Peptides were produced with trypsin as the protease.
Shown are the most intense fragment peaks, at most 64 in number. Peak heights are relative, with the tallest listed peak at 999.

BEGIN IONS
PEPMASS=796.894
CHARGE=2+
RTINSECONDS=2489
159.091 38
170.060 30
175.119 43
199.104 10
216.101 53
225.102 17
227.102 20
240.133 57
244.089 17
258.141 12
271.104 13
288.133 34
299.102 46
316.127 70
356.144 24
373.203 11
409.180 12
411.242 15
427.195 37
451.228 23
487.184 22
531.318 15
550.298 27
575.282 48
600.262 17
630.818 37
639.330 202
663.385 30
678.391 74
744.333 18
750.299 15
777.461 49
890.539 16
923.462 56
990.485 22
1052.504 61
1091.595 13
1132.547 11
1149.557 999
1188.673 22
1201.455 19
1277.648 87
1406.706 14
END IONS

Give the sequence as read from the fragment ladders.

Precursor m/z 796.894 at 2+ works out to 1591.773 Da neutral mass.

The y ions, taken from the C-terminus, build up from water plus a proton (19.018):
y1 175.119: +156.101 = R
y3 451.228: +276.109 = possibly E + F
y4 550.298: +99.070 = V
y5 663.385: +113.087 = L/I
y7 923.462: +260.077 = possibly E + M
y8 1052.504: +129.042 = E
y9 1149.557: +97.053 = P
y10 1277.648: +128.091 = K
y11 1406.706: +129.058 = E
MH+ exceeds the last y ion by 186.07, corresponding to W

Combined: WEKPE<gap 260.077>LV<gap 276.109>R. These steps give only the mass of each gap. I and L are not distinguished.

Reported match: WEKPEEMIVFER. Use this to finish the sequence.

- EM: calculated 260.083, observed 260.077
- FE: calculated 276.111, observed 276.109
Calculated mass 1591.770 Da; observed 1591.773 Da.

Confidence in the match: near certain
Ions assigned: y9 = 1149.557, y10 2+ = 639.330, y10 = 1277.648, b2 = 316.127, y8 = 1052.504, y7 = 923.462, y9 2+ = 575.282, y1 = 175.119, imm(W) = 159.091, y10-NH3 2+ = 630.818, b3-NH3 = 427.195, a2 = 288.133, y5 = 663.385, y4 = 550.298, internal PEE = 356.144, y3 = 451.228, internal PEEM = 487.184, internal PE = 227.102, y11 = 1406.706